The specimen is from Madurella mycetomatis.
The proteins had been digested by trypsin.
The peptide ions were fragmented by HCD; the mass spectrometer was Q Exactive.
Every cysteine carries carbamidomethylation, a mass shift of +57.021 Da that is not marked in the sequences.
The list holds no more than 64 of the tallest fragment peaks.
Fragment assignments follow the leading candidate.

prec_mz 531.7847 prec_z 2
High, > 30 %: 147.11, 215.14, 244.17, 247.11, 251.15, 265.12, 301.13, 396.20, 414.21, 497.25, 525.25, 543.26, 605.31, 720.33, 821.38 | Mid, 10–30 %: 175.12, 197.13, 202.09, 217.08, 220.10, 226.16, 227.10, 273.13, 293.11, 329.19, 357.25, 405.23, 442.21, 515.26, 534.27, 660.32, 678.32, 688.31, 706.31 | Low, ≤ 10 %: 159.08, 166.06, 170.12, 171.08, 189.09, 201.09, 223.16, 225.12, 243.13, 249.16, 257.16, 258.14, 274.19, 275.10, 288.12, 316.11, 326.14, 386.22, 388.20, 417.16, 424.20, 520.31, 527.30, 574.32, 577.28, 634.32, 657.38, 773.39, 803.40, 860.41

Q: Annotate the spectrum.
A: 147.11 [y1 +K], 244.17 [y2 +P], 357.25 [y3 +I], 520.31 [y4 +Y], 329.19 [y5^2 +H], 293.11 [b2 +EY], 543.26 [b4 +LH], 706.31 [b5 +Y], 226.16 [y2-H2O], 275.10 [b2-H2O], 525.25 [b4-H2O], 688.31 [b5-H2O], 265.12 [a2], 515.26 [a4], 678.32 [a5], 414.21 [int(YLH)], 527.30 [int(LHYI)], 577.28 [int(YLHY)]

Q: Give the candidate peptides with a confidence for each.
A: EYLHYIPK
Posterior probability: 99%

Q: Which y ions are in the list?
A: y1, y2, y3, y4 and y5.

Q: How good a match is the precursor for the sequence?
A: Theory gives m/z 531.7846; the error is then +0.2 ppm.

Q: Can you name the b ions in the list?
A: b2, b4 and b5.